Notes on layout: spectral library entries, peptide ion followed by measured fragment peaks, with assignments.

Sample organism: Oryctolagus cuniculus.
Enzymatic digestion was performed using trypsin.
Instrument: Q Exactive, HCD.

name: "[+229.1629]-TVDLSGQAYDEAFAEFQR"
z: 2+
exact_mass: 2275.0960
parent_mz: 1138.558
mass: [104.9572, 113.2968, 120.0809, 152.7191, 158.8558, 175.1188, 189.4145, 228.3452, 230.1697, 251.6442, 264.4436, 286.1513, 306.0508, 325.3142, 331.2173, 363.3263, 431.0484, 450.2463, 459.9394, 513.2151, 545.3132, 658.3992, 868.4302, 930.5069, 997.4722, 1001.5413, 1325.8068, 2153.1133, 2258.7566]
rel_int: [14, 13, 21, 14, 14, 35, 16, 25, 73, 14, 19, 17, 17, 18, 52, 14, 15, 22, 16, 15, 100, 19, 21, 21, 38, 38, 20, 19, 19]
label: [null, null, "immonium F", null, null, "y1", null, null, "intact tag", null, null, "y2-NH3", null, null, "b1", null, null, "y3", null, null, "b3", "b4", "y7", "b7", "y8", "b8", null, null, null]
Est. probability: 99%

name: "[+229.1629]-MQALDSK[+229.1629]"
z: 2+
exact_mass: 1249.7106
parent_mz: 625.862
mass: [101.0712, 108.7612, 132.0693, 152.6142, 155.0812, 172.1078, 173.1493, 175.1558, 176.1593, 186.1528, 188.1592, 200.1028, 222.6937, 223.3050, 229.1664, 230.1697, 269.6466, 306.1862, 313.2425, 325.5727, 331.1426, 333.2151, 361.2097, 376.2743, 378.2371, 394.7307, 410.2039, 461.2735, 463.3066, 478.1728, 489.2683, 532.3103, 538.0889, 560.3049, 578.3339, 616.8554, 617.3510, 645.3926, 673.3881, 675.3878, 691.4161, 762.4551, 788.4150, 873.4855, 875.4469, 890.5099, 893.4576, 1021.5523, 1044.9709, 1048.9681, 1075.5677, 1076.5645, 1092.5908, 1093.5925, 1096.5989]
rel_int: [1, 2, 1, 1, 2, 2, 2, 6, 8, 4, 10, 3, 2, 1, 4, 100, 1, 2, 2, 1, 2, 18, 27, 12, 2, 2, 2, 5, 59, 2, 28, 8, 2, 21, 16, 2, 2, 5, 9, 2, 14, 14, 35, 5, 5, 9, 5, 10, 2, 2, 3, 5, 16, 36, 12]
label: ["immonium Q", null, null, null, null, "internal-QA-CO", null, null, null, null, null, "internal-QA", null, null, null, "intact tag", null, null, null, null, null, "a1", "b1", "y1", null, null, null, "a2", "y2", null, "b2", "a3", null, "b3", "y3", "p-H2O++", "p-NH3++", "a4", "b4", null, "y4", "y5", "b5", "y6-NH3", "b6", "y6", null, null, null, null, null, null, null, null, null]
Est. probability: 99%

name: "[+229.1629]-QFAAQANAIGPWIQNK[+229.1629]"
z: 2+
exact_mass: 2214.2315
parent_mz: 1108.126
mass: [103.6797, 121.3027, 121.8190, 152.1187, 195.7382, 228.8983, 230.1701, 271.1388, 330.2330, 341.1594, 358.2278, 373.3229, 376.2744, 425.5208, 490.3169, 505.2956, 576.3335, 618.3774, 632.6400, 647.3734, 775.4363, 789.9986, 960.5084, 1145.6416, 1655.2601, 1712.9640, 1852.4368, 1987.4291, 2011.7205, 2153.0901, 2277.9917]
rel_int: [18, 18, 17, 19, 20, 20, 100, 19, 24, 19, 54, 20, 20, 17, 31, 49, 48, 33, 25, 26, 24, 23, 26, 24, 32, 23, 20, 21, 25, 27, 25]
label: [null, null, null, null, null, null, "intact tag", "internal-AAQ", "a1", "internal-GPW", "b1", null, "y1", null, "y2", "b2", "b3", "y3", null, "b4", "b5", null, "b7", null, null, null, null, null, null, null, null]
Est. probability: 99%